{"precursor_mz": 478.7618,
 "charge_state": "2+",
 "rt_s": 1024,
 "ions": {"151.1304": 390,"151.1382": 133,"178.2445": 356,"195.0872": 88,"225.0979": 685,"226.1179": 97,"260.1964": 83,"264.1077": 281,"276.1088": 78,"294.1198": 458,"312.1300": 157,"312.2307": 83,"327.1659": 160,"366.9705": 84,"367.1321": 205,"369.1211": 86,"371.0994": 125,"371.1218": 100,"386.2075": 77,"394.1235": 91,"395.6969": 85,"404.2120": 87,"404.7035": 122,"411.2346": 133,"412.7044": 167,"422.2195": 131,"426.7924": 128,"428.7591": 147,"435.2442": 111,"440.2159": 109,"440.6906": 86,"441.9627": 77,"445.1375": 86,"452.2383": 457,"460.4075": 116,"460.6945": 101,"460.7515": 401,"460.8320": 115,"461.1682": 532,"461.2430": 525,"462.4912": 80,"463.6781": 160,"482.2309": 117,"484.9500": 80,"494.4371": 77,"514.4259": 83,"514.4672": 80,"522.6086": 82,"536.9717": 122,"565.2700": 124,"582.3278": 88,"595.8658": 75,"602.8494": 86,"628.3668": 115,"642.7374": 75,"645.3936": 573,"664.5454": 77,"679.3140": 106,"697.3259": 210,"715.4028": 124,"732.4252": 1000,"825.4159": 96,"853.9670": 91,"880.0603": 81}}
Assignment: SHSGITNKL (almost certain)
Share of listed intensity explained: 37%
Bond coverage: 6 of 8
Order not shown by the fragments: G4-I5, T6-N7
Assigned peaks: y2 260.1964, y6 645.3936, y7 732.4252, y8++ 435.2442, b2 225.0979, b3 312.1300, b5 482.2309, b7 697.3259, b8 825.4159, y6-NH3 628.3668, y7-NH3 715.4028, b3-H2O 294.1198, b6-H2O 565.2700, b7-H2O 679.3140, b8-H2O++ 404.2120, b8-NH3++ 404.7035

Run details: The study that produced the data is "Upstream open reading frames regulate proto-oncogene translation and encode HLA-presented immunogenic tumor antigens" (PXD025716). The biological material was derived from Homo sapiens. The peptides were measured without protease digestion. The spectra were recorded with CID fragmentation.